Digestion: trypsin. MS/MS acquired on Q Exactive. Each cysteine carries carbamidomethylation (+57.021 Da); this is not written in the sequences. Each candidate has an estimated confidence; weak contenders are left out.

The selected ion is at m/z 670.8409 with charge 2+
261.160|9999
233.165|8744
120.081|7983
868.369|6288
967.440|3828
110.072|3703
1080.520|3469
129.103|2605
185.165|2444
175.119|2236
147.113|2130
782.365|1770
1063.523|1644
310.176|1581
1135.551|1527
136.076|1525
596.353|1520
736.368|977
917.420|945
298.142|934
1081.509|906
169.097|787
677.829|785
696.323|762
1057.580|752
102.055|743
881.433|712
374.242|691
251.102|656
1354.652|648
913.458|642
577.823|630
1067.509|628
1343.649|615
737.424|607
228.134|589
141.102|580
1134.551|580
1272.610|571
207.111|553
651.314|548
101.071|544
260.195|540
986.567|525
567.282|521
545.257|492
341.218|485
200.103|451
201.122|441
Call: LFLVGDEQEYK
Reliability: almost certain
Alternatives: none
Chemical formula: C62H93N13O20 | Explained intensity: 61% | Precursor neutral mass: 1339.667 Da | Residues the ladder does not order: L1-F2, G5-D6, Q8-E9
Matched peaks:
261.160  b2
233.165  a2
120.081  F immonium
868.369  y7
967.440  y8
1080.520  y9
129.103  y1-H2O
147.113  y1
310.176  y2
136.076  Y immonium
696.323  y5
102.055  E immonium
374.242  b3
101.071  Q immonium
567.282  y4